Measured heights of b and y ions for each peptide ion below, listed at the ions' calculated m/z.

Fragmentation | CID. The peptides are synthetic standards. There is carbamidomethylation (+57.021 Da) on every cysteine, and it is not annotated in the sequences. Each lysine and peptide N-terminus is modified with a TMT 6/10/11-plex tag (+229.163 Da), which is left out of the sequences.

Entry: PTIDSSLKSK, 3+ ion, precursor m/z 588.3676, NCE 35
BEGIN PEAKS
554.361  100.0 [y6(2+)]
656.382  41.0 [b4]
611.874  10.0 [y7(2+)]
650.897  9.0 [b8(2+)]
463.308  8.0 [y2]
376.276  7.0 [y1]
668.416  7.0 [y8(2+)]
718.940  6.0 [y9(2+)]
410.786  5.0 [y3(2+)]
467.328  4.0 [y4(2+)]
510.845  4.0 [y5(2+)]
541.355  4.0 [b3]
694.414  4.0 [b9(2+)]
428.271  3.0 [b2]
820.566  3.0 [y3]
830.446  2.0 [b6]
1107.714  2.0 [y6]
188.642  1.0 [y1(2+)]
743.414  1.0 [b5]
933.650  1.0 [y4]
943.530  1.0 [b7]
1020.682  1.0 [y5]
END PEAKS

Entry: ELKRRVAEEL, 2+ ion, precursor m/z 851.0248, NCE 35
BEGIN PEAKS
785.477  100.0 [b9(2+)]
671.922  43.1 [y9(2+)]
720.956  35.3 [b8(2+)]
829.555  27.4 [b3]
656.435  11.8 [b7(2+)]
716.394  11.8 [y6]
615.380  7.8 [y8(2+)]
571.382  5.9 [b5(2+)]
359.213  3.9 [b1]
620.916  3.9 [b6(2+)]
985.656  3.9 [b4]
END PEAKS

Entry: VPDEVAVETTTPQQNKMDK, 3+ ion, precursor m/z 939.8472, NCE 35
BEGIN PEAKS
1245.151  100.0 [y18(2+)]
1221.703  50.0 [y6]
875.482  49.0 [y11(2+)]
723.911  48.0 [y8(2+)]
1139.112  34.0 [y16(2+)]
376.276  32.0 [y1]
1446.814  28.0 [y8]
840.466  25.0 [b6]
541.318  19.0 [b3]
329.239  18.0 [b1]
774.434  17.0 [y9(2+)]
1068.578  12.0 [b8]
989.538  11.0 [y13(2+)]
670.361  10.0 [b4]
769.429  10.0 [b5]
1025.056  9.0 [y14(2+)]
824.958  7.0 [y10(2+)]
1093.644  6.0 [y5]
611.355  5.0 [y6(2+)]
979.601  5.0 [y4]
1098.599  5.0 [b16(2+)]
1547.862  5.0 [y9]
1074.590  4.0 [y15(2+)]
1169.625  4.0 [b9]
490.304  3.0 [y4(2+)]
491.303  3.0 [y2]
622.343  3.0 [y3]
1164.120  3.0 [b17(2+)]
1371.720  3.0 [b11]
1648.909  3.0 [y10]
547.326  2.0 [y5(2+)]
675.384  2.0 [y7(2+)]
1270.673  2.0 [b10]
1749.957  2.0 [y11]
1879.000  2.0 [y12]
426.291  1.0 [b2]
1196.625  1.0 [y17(2+)]
1349.761  1.0 [y7]
1724.890  1.0 [b14]
END PEAKS

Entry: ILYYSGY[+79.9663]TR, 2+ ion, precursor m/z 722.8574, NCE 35
BEGIN PEAKS
1102.460  100.0 [y8]
989.376  79.0 [y7]
343.254  64.0 [b1]
456.338  61.0 [b2]
619.402  55.0 [b3]
826.313  50.0 [y6]
663.250  41.0 [y5]
782.465  37.0 [b4]
869.497  21.0 [b5]
576.218  17.0 [y4]
1270.596  17.0 [b8]
1169.548  16.0 [b7]
926.518  11.0 [b6]
519.196  3.0 [y3]
276.167  1.0 [y2]
END PEAKS